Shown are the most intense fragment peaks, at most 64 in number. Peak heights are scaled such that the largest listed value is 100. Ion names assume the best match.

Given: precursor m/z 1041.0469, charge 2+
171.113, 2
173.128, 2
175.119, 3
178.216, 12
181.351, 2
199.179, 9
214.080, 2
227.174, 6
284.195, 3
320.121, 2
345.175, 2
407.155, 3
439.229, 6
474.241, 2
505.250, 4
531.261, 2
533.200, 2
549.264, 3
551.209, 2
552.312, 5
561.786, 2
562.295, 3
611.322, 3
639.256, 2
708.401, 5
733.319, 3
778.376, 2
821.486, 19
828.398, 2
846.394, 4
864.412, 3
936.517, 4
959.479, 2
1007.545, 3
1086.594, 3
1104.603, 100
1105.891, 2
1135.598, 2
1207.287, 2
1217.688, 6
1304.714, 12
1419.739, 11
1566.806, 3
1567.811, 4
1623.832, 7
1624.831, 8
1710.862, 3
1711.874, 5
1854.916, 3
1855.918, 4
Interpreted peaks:
m/z 175.119: y1 +R
m/z 439.229: y3 +YT
m/z 552.312: y4 +I
m/z 708.401: y6 +GV
m/z 821.486: y7 +L
m/z 936.517: y8 +D
m/z 1007.545: y9 +A
m/z 1104.603: y10 +P
m/z 1217.688: y11 +I
m/z 1304.714: y12 +S
m/z 1419.739: y13 +D
m/z 1566.806: y14 +F
m/z 1623.832: y15 +G
m/z 1710.862: y16 +S
m/z 1854.916: y18 +GS
m/z 227.174: b2 +II
m/z 284.195: b3 +G
m/z 864.412: b9
m/z 1086.594: y10-H2O
m/z 846.394: b9-H2O
m/z 959.479: b10-H2O
m/z 199.179: a2
m/z 171.113: IG internal
m/z 320.121: GFD internal
m/z 345.175: IGSS internal
m/z 407.155: SGFD internal
m/z 1567.811: y14 iso1
m/z 1624.831: y15 iso1
m/z 1711.874: y16 iso1
m/z 1855.918: y18 iso1
Best hit: IIGSSGFDSIPADLGVIYTR, 99%
Formula: C94H149N23O30; Cleavages seen: 16 of 19; Protein's organism: Homo sapiens; Precursor neutral mass: 2080.079 Da; Specificity: one end was not made by the enzyme

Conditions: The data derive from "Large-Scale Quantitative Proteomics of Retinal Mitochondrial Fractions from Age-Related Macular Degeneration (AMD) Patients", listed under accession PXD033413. Source species: Homo sapiens. Sample conditions: material: retinal pigment epithelium, organelle-enriched fraction; clinical group: early AMD (Minnesota Grading System stage 2). Proteolysis: trypsin. The spectra were recorded on Orbitrap Fusion Lumos.